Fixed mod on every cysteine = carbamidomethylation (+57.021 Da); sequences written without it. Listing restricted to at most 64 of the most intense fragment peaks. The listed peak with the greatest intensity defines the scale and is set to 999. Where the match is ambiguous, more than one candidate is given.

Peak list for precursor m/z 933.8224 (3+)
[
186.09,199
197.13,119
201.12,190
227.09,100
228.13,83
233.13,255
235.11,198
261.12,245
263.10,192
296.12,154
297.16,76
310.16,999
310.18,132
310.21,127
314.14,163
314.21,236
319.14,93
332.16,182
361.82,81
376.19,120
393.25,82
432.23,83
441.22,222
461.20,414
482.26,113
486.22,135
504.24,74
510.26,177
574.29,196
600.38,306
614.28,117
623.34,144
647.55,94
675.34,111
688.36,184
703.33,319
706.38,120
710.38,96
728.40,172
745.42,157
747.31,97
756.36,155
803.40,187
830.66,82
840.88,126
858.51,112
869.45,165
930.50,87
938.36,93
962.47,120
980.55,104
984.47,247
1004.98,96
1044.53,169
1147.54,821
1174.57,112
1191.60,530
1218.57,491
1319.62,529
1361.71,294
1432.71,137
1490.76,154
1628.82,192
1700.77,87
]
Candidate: SIILNGFIPSEPVLTAYDLDSIMYK (prob. 99%)
Mods: none
Formula: C130H203N27O39S
Calculated mass: 2798.4452 Da
Error: +0.1 ppm
Matched intensity: 42%
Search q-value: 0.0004
Observed mass: 2798.445 Da
Order taken from the database: S1-I2, L4-F7, P9-E11, P12-V13, D20-I22, Y24-K25
Identified fragments: 201.12: b2+ | 296.12: int. PSE-H2O | 310.18: y2+ | 310.21: int. PVL | 314.14: int. PSE | 314.21: b3+ | 319.14: int. NGF | 332.16: int. SIM | 432.23: int. LNGF | 441.22: y3+ | 510.26: int. PSEPV | 623.34: int. PSEPVL | 728.40: b7-NH3+ | 745.42: b7+ | 756.36: y6+ | 858.51: b8+ | 869.45: y7+ | 962.47: y17-H2O++ | 984.47: y8+ | 1147.54: y9+ | 1218.57: y10+ | 1319.62: y11+ | 1432.71: y12+ | 1628.82: y14+

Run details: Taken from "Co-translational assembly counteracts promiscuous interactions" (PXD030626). The sample is from Saccharomyces cerevisiae. Conditions of this sample: material: affinity pull-down eluate. Proteins were proteolysed with trypsin. MS/MS acquired on Orbitrap Fusion Lumos. Fragment m/z values are singly charged equivalents where a charge could be assigned, and as recorded otherwise.